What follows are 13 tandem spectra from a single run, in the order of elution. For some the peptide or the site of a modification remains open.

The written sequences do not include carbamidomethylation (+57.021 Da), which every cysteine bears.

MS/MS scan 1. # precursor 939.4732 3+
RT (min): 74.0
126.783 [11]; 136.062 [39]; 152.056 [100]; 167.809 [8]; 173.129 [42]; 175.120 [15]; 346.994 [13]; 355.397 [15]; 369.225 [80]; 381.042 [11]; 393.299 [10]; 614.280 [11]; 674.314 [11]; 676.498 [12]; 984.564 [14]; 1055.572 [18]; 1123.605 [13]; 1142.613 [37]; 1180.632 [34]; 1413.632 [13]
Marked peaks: 173.129 = a2, 175.120 = y1, 369.225 = y3, 614.280 = b12-NH3++, 984.564 = y9, 1055.572 = y10, 1123.605 = y23-H3PO4++, 1142.613 = y11
Candidates, best first:
- TVSSPPTS(+79.97)PRPGSAATVSASTSNIIPPR selected as M+1 (30%)
- TVSSPPTSPRPGS(+79.97)AATVSASTSNIIPPR selected as M+1 (10%)
- TVSS(+79.97)PPTSPRPGSAATVSASTSNIIPPR selected as M+1 (10%)
- TVSSPPT(+79.97)SPRPGSAATVSASTSNIIPPR selected as M+1 (5%)
- none of these (45%)

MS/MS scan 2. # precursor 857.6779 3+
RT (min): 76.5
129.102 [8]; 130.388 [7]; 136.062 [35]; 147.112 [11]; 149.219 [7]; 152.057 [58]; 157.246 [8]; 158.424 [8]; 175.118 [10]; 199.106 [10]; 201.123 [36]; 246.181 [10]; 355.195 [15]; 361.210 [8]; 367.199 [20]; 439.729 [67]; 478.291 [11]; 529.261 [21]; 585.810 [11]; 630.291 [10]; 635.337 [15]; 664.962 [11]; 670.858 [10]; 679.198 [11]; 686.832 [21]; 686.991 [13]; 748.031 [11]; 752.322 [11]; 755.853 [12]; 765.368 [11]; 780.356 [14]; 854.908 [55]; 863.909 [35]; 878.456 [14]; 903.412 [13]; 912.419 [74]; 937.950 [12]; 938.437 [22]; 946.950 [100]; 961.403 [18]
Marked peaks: 175.118 = y1, 201.123 = b2, 439.729 = y7++, 478.291 = y3, 630.291 = y10++, 686.832 = y11++, 863.909 = y15-H3PO4++, 878.456 = y7
Candidates, best first:
- LSTT(+79.97)PS(+79.97)PTS(+79.97)SLHEDGVEDFRR (20%)
- LSTT(+79.97)PS(+79.97)PT(+79.97)SSLHEDGVEDFRR (15%)
- LSTT(+79.97)PS(+79.97)PTSS(+79.97)LHEDGVEDFRR (15%)
- LST(+79.97)TPS(+79.97)PTS(+79.97)SLHEDGVEDFRR (5%)
- none of these (45%)

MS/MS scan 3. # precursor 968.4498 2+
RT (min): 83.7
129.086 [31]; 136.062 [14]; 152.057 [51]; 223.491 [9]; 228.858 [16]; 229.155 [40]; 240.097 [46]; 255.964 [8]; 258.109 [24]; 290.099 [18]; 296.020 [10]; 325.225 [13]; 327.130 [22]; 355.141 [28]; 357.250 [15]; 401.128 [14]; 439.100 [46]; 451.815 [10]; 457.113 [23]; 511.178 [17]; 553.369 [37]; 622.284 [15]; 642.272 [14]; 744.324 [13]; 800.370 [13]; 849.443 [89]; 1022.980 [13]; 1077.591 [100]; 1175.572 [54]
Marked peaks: 229.155 = y2, 240.097 = b2-H2O, 258.109 = b2, 290.099 = SSD internal, 325.225 = PVK internal, 327.130 = b3-H2O, 357.250 = y3, 553.369 = y5, 642.272 = b6-H2O, 1077.591 = y11-H3PO4, 1175.572 = y11
Candidates, best first:
- EQSSDLTPSGDVS(+79.97)PVKPL (85%)
- none of these (15%)
Monoisotopic mass: 1934.8874 Da
Explained intensity: 48%
Bonds covered: 5 of 17
Specificity: one end was not made by the enzyme

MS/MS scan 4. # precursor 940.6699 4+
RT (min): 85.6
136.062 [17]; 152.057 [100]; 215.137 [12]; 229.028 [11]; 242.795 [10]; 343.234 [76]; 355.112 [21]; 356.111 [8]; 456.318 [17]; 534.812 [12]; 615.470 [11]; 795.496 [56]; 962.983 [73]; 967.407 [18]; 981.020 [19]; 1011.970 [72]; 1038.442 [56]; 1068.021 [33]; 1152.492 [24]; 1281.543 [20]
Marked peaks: 215.137 = a2, 343.234 = y3, 456.318 = y4, 795.496 = y7, 962.983 = y17-H3PO4++, 967.407 = b8, 1011.970 = y17++, 1038.442 = b9, 1152.492 = b10, 1281.543 = b11
Candidates, best first:
- LEEHAEEEANEEDVLGDET(+79.97)EEEETKPIELPVK (45%)
- LEEHAEEEANEEDVLGDETEEEET(+79.97)KPIELPVK (45%)

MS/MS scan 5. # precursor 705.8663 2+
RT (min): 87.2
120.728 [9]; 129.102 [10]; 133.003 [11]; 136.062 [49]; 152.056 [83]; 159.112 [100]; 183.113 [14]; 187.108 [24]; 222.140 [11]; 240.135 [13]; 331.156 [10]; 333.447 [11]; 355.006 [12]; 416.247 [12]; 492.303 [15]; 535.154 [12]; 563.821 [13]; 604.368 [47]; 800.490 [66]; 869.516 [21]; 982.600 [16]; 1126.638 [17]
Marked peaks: 129.102 = y1-H2O, 159.112 = a2, 187.108 = b2, 331.156 = b4, 563.821 = y12-H3PO4++, 604.368 = y6, 800.490 = y8, 869.516 = y9-H3PO4, 982.600 = y10-H3PO4, 1126.638 = y12-H3PO4
Candidates, best first:
- SVGSLS(+79.97)PVSASVLK (90%)
Monoisotopic mass: 1409.7167 Da
Explained intensity: 56%
Bonds covered: 4 of 13
Specificity: one end was not made by the enzyme

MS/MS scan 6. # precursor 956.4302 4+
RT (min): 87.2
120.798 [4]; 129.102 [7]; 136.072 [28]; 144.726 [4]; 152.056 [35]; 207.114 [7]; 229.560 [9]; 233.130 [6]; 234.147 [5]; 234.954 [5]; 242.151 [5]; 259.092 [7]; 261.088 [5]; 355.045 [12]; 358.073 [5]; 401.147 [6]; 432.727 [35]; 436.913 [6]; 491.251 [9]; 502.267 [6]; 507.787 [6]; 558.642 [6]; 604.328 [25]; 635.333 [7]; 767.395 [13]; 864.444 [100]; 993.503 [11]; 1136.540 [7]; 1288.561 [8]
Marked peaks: 129.102 = y1-H2O, 207.114 = a2, 234.147 = y2, 242.151 = LQ internal, 259.092 = EE internal, 432.727 = y7++, 491.251 = y4, 502.267 = PYLQ internal, 604.328 = y5, 767.395 = y6, 864.444 = y7, 993.503 = y8, 1136.540 = b20++, 1288.561 = y22-H3PO4++
Candidates, best first:
- YAQGFLPEKLPQQDHTTTTDS(+79.97)EMEEPYLQESK selected as M+2 (30%)
- YAQGFLPEKLPQQDHTTT(+79.97)TDSEMEEPYLQESK selected as M+2 (15%)
- YAQGFLPEKLPQQDHTT(+79.97)TTDSEMEEPYLQESK selected as M+2 (15%)
- YAQGFLPEKLPQQDHT(+79.97)TTTDSEMEEPYLQESK selected as M+2 (15%)
- none of these (25%)

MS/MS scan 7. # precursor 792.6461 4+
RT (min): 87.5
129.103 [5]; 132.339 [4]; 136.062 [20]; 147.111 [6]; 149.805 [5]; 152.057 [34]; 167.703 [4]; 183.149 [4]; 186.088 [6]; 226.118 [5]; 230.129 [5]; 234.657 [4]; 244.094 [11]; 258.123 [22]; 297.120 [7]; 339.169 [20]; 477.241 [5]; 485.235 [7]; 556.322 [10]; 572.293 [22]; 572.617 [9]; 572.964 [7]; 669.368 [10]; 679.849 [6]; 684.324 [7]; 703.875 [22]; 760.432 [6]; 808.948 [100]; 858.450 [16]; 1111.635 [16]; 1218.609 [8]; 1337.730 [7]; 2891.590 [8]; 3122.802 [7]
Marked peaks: 129.103 = y1-H2O, 147.111 = y1, 186.088 = QG internal, 226.118 = QP internal, 244.094 = b2, 339.169 = b3-H2O, 485.235 = b4, 556.322 = y9++, 572.293 = y14+++, 669.368 = y11++, 703.875 = y12-H3PO4++, 808.948 = y14-H3PO4++, 1111.635 = y9, 1337.730 = y11
Candidates, best first:
- ENLQPQSSGVQGQVPIS(+79.97)PEPLQRPEMLK selected as M+1 (90%)
Monoisotopic mass: 3165.5530 Da
Explained intensity: 57%
Bonds covered: 6 of 27

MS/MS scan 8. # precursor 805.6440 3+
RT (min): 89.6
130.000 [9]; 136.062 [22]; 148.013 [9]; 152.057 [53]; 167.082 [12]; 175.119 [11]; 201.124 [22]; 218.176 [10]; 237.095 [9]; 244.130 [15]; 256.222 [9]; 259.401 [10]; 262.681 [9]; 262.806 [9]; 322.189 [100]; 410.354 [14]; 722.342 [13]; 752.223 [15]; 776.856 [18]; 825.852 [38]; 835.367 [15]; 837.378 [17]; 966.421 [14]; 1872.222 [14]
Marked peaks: 175.119 = y1, 201.124 = b2, 322.189 = y2, 722.342 = y6, 825.852 = y14-H3PO4++, 837.378 = y7, 966.421 = y8
Candidates, best first:
- LSTTPS(+79.97)PTS(+79.97)S(+79.97)LHEDGVEDFR (20%)
- LSTTPS(+79.97)PT(+79.97)SS(+79.97)LHEDGVEDFR (15%)
- LSTT(+79.97)PSPTS(+79.97)S(+79.97)LHEDGVEDFR (10%)
- LSTTPS(+79.97)PT(+79.97)S(+79.97)SLHEDGVEDFR (10%)
- none of these (45%)

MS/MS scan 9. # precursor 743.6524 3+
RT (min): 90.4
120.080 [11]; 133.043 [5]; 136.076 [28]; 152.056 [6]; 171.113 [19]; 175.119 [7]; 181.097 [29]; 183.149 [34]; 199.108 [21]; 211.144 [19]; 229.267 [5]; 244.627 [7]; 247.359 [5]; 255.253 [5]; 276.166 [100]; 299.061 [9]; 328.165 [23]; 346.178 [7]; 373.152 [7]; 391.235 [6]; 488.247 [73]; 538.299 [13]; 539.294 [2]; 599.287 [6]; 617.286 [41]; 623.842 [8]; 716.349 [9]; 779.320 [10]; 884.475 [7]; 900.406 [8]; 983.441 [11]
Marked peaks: 120.080 = immonium F, 133.043 = immonium C(cam), 171.113 = PT-CO internal, 175.119 = y1, 181.097 = PT-H2O internal, 183.149 = a2, 199.108 = PT internal, 211.144 = b2, 244.627 = y4++, 276.166 = y2, 328.165 = PTF-H2O internal, 346.178 = PTF internal, 391.235 = b4-H2O, 488.247 = y4, 538.299 = b5-H2O, 617.286 = y5, 716.349 = y6, 900.406 = y8-H3PO4
Candidates, best first:
- PLPTFPTSECTS(+79.97)DVEPDTR (65%)
- PLPTFPTSECT(+79.97)SDVEPDTR (5%)
- PLPTFPTS(+79.97)ECTSDVEPDTR (5%)
- PLPT(+79.97)FPTSECTSDVEPDTR (5%)
- none of these (20%)

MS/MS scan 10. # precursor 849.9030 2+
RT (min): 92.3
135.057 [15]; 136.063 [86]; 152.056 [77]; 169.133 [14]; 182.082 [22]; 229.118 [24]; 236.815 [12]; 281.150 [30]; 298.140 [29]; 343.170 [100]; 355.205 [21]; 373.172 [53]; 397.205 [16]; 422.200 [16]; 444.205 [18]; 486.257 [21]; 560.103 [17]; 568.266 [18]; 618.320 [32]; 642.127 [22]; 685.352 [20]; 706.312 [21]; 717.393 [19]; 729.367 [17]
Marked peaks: 182.082 = y1, 229.118 = b2, 281.150 = y2, 298.140 = b3-H2O, 373.172 = DSVA internal, 397.205 = b4-H2O, 486.257 = b5, 685.352 = b7
Candidates, best first:
- IDSVAAQPTATS(+79.97)PVVY (75%)
- IDSVAAQPTAT(+79.97)SPVVY (10%)
- IDSVAAQPT(+79.97)ATSPVVY (5%)

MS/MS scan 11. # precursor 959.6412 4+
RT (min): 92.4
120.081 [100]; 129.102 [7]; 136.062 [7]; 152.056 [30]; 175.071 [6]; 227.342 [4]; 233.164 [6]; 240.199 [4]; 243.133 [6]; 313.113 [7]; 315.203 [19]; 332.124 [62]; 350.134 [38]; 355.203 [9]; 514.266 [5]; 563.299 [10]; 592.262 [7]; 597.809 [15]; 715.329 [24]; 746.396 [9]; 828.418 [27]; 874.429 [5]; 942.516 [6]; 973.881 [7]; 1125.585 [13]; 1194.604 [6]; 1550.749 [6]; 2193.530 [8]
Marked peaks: 120.081 = immonium F, 129.102 = y1-H2O, 175.071 = a2, 243.133 = IE internal, 332.124 = b3-H2O, 350.134 = b3, 514.266 = y4, 563.299 = y10++, 592.262 = b5, 597.809 = y11-H3PO4++, 715.329 = y6, 746.396 = y14-H3PO4++, 828.418 = y7, 1125.585 = y10, 1194.604 = y11-H3PO4
Candidates, best first:
- DSFIENSS(+79.97)S(+79.97)NCTSGSSKPNSPSIS(+79.97)PSILSNTEHK (20%)
- DSFIENS(+79.97)S(+79.97)SNCTSGSSKPNSPSIS(+79.97)PSILSNTEHK (20%)
- DSFIENS(+79.97)SS(+79.97)NCTSGSSKPNSPSIS(+79.97)PSILSNTEHK (20%)
- none of these (40%)

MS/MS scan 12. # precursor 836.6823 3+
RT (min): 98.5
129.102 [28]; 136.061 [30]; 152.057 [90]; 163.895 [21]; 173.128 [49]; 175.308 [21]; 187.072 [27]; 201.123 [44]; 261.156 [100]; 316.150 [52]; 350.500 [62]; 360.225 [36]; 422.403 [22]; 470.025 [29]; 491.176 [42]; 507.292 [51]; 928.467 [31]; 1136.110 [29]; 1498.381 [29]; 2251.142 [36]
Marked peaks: 129.102 = y1-H2O, 173.128 = a2, 201.123 = b2, 261.156 = y2, 316.150 = b3, 360.225 = y3, 491.176 = PDYD internal, 507.292 = y4
Candidates, best first:
- SLDAEQPDYDLDS(+79.97)EDEVFVNK (85%)
- SLDAEQPDY(+79.97)DLDSEDEVFVNK (5%)
Monoisotopic mass: 2507.0265 Da
Explained intensity: 48%
Bonds covered: 5 of 20
Specificity: one end was not made by the enzyme

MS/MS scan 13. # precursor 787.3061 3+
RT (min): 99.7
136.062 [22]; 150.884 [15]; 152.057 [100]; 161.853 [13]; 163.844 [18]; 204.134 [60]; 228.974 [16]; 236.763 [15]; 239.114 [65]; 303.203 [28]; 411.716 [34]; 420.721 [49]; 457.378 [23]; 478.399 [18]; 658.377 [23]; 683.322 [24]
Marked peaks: 204.134 = y2, 239.114 = b2, 303.203 = y3, 658.377 = y6
Candidates, best first:
- HTFS(+79.97)GVASVES(+79.97)SS(+79.97)GEAFHVGK (5%)
- HTFS(+79.97)GVASVES(+79.97)S(+79.97)SGEAFHVGK (5%)
- HTFS(+79.97)GVAS(+79.97)VES(+79.97)SSGEAFHVGK (5%)
- HTFS(+79.97)GVAS(+79.97)VESSS(+79.97)GEAFHVGK (5%)
- none of these (80%)

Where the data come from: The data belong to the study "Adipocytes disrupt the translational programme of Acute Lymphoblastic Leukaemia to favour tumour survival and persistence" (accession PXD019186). Sample: Homo sapiens. Digested with trypsin. Acquired on Q Exactive.